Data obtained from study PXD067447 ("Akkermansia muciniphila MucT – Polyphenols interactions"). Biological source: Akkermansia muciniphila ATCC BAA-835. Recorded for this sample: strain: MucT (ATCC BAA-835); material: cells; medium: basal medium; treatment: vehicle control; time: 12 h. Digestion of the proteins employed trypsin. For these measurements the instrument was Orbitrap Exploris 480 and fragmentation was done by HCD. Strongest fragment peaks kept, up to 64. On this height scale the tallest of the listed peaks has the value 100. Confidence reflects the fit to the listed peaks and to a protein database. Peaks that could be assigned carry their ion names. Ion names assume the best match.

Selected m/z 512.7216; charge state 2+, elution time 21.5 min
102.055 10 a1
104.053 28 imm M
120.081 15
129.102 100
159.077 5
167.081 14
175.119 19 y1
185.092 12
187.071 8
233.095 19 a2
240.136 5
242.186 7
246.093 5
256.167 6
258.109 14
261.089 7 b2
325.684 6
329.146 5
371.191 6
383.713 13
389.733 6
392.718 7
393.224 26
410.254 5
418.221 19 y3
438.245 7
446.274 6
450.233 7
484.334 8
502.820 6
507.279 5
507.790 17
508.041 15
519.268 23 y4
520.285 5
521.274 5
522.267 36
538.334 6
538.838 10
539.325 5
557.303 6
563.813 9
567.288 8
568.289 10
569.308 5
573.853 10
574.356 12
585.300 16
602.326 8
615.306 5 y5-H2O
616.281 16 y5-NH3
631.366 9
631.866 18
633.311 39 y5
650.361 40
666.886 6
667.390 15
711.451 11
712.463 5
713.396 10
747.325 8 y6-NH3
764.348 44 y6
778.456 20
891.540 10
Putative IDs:
* EMMNTGWR - 0.99
Mods: none; Mass error: +2.0 ppm; Explained intensity: 27%; Backbone bonds with an ion: 5 of 7; Organism: Akkermansia muciniphila; Residues the ladder does not order: E1-M2, G6-W7